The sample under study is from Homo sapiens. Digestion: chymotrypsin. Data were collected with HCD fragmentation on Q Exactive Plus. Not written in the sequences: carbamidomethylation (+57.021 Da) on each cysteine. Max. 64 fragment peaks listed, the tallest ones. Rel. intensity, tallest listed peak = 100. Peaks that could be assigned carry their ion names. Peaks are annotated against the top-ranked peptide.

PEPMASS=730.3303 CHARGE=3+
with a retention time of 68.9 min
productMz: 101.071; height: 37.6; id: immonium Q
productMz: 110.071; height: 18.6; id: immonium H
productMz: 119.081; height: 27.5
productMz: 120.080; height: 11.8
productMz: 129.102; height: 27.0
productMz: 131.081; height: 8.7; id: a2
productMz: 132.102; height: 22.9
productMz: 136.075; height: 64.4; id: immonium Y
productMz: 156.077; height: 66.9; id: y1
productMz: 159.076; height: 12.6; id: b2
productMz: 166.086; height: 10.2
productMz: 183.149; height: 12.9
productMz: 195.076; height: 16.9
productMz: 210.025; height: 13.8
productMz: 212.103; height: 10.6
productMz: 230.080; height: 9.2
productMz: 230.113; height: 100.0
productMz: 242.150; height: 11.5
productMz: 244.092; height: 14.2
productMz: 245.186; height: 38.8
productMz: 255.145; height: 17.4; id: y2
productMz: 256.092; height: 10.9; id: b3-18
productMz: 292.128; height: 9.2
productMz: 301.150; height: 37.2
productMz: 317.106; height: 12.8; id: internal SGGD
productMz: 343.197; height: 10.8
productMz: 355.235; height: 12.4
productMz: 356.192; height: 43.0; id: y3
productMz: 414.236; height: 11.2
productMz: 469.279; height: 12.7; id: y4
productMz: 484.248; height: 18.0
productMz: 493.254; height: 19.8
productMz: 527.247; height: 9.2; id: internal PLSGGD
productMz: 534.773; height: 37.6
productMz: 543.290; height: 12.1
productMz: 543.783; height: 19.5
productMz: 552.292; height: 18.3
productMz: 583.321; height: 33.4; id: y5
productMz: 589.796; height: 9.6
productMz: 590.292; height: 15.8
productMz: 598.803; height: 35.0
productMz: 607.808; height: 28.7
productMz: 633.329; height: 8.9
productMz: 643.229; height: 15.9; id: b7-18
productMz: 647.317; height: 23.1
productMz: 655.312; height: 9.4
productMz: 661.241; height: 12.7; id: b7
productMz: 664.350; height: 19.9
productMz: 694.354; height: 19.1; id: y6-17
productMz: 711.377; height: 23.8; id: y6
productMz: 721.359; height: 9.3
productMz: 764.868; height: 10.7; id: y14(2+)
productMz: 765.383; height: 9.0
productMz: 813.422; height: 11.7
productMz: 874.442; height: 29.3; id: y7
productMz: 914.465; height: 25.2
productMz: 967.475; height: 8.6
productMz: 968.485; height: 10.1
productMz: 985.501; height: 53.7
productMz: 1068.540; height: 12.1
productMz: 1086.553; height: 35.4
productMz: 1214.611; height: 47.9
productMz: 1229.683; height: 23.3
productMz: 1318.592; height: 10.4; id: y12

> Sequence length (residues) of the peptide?
Length: 21 residues.

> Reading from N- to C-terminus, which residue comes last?
The residue is histidine (H).

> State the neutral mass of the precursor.
By the relation M = (m/z − 1.00728) × 3, M is 2187.969 Da.

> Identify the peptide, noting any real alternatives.
GTDGTDNPLSGGDQYQNITVH, very strong

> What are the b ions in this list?
b2 and b7.

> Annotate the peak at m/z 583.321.
You are looking at y5 at m/z 583.321, which corresponds to the last 5 residues (NITVH), charge 1+.

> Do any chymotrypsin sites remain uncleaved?
The chain stayed uncut after L9 and Y15, which makes 2.

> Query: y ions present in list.
y1, y2, y3, y4, y5, y6, y7, y12 and y14.